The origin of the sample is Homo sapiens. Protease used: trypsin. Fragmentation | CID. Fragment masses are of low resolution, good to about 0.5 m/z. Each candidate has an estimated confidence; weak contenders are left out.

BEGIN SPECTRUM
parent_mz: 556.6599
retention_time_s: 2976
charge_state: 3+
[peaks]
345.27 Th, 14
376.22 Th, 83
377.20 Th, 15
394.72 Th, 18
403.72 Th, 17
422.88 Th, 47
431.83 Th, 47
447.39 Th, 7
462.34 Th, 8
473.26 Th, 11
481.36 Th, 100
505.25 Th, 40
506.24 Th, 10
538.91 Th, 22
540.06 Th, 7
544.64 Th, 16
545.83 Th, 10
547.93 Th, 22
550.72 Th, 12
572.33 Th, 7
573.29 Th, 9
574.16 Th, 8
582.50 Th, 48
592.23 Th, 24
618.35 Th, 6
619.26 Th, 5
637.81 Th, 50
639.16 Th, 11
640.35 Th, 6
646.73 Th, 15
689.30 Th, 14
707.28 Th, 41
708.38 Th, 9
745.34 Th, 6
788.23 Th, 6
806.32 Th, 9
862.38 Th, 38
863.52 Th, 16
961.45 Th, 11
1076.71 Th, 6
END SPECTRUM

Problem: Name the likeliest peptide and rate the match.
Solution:
- (tmt)-YILGSVVDSEK(tmt) | 99%

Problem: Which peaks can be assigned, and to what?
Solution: [(376.22, "y1 +K(tmt)"), (505.25, "y2 +E"), (592.23, "y3 +S"), (707.28, "y4 +D"), (806.32, "y5 +V"), (403.72, "y5++"), (862.38, "b6"), (431.83, "b6++"), (961.45, "b7 +V"), (481.36, "b7++"), (1076.71, "b8 +D"), (538.91, "b8++"), (582.50, "b9++ +S"), (646.73, "b10++ +E"), (689.30, "y4-H2O"), (394.72, "y5-H2O++"), (745.34, "b5-H2O"), (422.88, "b6-H2O++"), (550.72, "precursor-H2O+++"), (377.20, "y1 iso1"), (708.38, "y4 iso1"), (863.52, "b6 iso1")]